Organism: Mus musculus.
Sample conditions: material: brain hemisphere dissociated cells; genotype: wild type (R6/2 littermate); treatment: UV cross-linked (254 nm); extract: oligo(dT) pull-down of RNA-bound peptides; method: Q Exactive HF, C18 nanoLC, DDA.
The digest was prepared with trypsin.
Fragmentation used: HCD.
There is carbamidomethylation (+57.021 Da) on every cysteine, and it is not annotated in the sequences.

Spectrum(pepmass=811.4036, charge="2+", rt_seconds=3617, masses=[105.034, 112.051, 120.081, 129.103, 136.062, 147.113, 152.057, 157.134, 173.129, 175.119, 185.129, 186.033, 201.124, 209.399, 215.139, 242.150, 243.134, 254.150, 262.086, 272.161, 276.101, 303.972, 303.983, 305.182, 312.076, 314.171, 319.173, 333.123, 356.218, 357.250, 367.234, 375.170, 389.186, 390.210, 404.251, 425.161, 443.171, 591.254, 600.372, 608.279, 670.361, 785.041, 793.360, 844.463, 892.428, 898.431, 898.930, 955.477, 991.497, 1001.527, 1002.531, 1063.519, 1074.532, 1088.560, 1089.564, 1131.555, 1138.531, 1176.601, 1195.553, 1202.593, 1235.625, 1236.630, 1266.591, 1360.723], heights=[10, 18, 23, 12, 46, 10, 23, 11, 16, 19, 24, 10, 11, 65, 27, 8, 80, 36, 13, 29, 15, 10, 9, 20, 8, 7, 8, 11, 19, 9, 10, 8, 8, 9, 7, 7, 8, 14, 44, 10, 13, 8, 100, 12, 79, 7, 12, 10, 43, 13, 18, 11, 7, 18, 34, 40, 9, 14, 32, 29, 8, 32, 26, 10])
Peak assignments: 175.119 [y1], 215.139 [a2], 242.150 [int. IAG], 243.134 [b2], 276.101 [int. AGM(+15.99)], 314.171 [int. EIA], 319.173 [y3], 356.218 [b3], 375.170 [int. AGM(+15.99)V], 389.186 [int. IAGM(+15.99)], 390.210 [y4], 591.254 [y5-NH3], 608.279 [y5], 793.360 [y7], 892.428 [y8], 991.497 [y9], 1074.532 [y10-CH4SO], 1131.555 [y11-CH4SO], 1138.531 [y10], 1195.553 [y11], 1202.593 [y12-CH4SO], 1266.591 [y12]
Sequence: LEIAGM(+15.99)VVGQW(+31.99)AGSR [high, 90%]
Modifications: oxidation on M6 and dioxidation on W11
Molecular formula: C69H112N20O23S
Calculated mass: 1620.7930 Da
Mass error: -0.2 ppm
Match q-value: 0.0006
Protein's organism: Mus musculus
Neutral mass: 1620.793 Da